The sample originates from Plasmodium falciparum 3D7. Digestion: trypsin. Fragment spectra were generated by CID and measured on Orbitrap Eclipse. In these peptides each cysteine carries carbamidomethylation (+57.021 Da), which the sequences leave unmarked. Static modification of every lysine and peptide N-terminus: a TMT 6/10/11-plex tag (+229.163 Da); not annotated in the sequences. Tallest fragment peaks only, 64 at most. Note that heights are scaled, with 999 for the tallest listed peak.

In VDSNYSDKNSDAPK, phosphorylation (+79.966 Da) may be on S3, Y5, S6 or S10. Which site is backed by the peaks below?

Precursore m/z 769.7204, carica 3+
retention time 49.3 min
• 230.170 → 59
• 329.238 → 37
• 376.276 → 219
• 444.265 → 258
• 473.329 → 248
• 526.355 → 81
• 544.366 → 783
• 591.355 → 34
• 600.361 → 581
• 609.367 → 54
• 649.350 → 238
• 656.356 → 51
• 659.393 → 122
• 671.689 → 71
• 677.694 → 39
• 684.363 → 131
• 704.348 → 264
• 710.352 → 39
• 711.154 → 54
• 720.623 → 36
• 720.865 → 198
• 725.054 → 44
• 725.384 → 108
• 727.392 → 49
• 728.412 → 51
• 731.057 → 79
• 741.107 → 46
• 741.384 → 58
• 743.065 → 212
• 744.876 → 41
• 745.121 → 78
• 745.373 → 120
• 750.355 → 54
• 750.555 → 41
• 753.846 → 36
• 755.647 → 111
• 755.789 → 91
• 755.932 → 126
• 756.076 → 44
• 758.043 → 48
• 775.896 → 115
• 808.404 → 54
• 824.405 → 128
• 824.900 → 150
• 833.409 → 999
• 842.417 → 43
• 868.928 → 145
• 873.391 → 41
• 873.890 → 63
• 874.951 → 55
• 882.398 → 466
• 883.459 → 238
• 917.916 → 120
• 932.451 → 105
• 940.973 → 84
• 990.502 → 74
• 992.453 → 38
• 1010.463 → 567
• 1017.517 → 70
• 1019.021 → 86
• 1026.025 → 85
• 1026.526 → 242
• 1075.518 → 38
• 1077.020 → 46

The fragment evidence, y7++ at 649.350, b8++ at 684.363 and b7 at 1010.463, agrees with S10 but not with S6. Judged by y7++ at 649.350, b8++ at 684.363 and b7 at 1010.463, the fit is to S10 and not to Y5. On the basis of y7++ at 649.350, b8++ at 684.363 and b7 at 1010.463, the site that fits is S10, not S3. Position of the modification: S10. Written out: VDSNYSDKNS(+79.97)DAPK.

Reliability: 99%
Labelled peaks: y1 (376.276); y2 (473.329); y3 (544.366); y4 (659.393); y7++ (649.350); y12++ (932.451); b1 (329.238); b2 (444.265); b5 (808.404); b7 (1010.463); b8++ (684.363); b9++ (741.384); b11++ (882.398); b12++ (917.916); y3-H2O (526.355); y5-H3PO4 (728.412); y7-H3PO4++ (600.361); y12-H3PO4++ (883.459); y13-H3PO4++ (940.973); b7-H2O (992.453); b10-H3PO4++ (775.896); b11-H3PO4++ (833.409); b11-H2O++ (873.391); b11-NH3++ (873.890); b12-H3PO4++ (868.928); intact tag (230.170)